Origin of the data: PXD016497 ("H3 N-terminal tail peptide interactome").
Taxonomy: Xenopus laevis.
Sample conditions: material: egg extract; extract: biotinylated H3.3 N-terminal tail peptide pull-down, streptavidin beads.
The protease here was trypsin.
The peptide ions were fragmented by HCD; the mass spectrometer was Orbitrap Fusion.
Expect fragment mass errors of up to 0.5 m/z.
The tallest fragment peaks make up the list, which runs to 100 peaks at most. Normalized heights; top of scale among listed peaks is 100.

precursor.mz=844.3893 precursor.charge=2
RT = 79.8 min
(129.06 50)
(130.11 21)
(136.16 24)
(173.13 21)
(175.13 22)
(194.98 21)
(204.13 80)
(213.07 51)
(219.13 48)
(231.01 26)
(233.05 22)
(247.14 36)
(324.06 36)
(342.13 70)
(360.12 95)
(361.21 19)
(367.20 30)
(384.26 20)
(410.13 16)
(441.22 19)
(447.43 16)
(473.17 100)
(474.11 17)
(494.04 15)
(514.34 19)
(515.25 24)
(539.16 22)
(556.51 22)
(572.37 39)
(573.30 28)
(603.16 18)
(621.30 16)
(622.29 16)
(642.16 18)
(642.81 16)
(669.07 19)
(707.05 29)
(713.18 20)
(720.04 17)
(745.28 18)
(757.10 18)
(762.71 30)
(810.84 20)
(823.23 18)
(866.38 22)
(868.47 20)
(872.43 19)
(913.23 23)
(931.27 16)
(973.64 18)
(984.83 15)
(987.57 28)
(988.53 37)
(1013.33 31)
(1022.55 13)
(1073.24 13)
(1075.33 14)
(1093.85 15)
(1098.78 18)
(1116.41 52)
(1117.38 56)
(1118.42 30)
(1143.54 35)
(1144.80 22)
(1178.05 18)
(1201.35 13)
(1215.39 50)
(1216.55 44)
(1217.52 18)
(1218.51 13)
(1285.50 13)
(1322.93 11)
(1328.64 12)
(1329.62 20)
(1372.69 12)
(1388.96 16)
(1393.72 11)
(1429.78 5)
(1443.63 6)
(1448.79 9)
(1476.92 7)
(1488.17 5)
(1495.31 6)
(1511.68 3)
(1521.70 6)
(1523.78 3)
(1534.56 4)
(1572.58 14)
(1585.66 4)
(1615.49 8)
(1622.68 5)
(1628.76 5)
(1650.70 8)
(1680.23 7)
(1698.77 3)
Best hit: (ac)-STELVEDETQFYGK
Assignment confidence: 0.99
Formula: C74H110N16O29
Calculated monoisotopic mass: 1686.7625 Da
Precursor error: +0.9 ppm
Explained intensity: 39%
Bond coverage: 10 of 13
Measured neutral mass: 1686.764 Da
Order not fixed by the main ion series: S1-T2, E8-T9, G13-K14
Matched peaks: 129.06 [y1-18], 136.16 [immonium Y], 204.13 [y2], 213.07 [b2-18], 231.01 [b2], 342.13 [b3-18], 360.12 [b3], 361.21 [b3 iso1], 367.20 [y3], 473.17 [b4], 474.11 [b4 iso1], 514.34 [y4], 572.37 [b5], 642.16 [y5], 872.43 [y7], 987.57 [y8], 1116.41 [y9], 1215.39 [y10], 1216.55 [y10 iso1], 1328.64 [y11], 1523.78 [b13-18]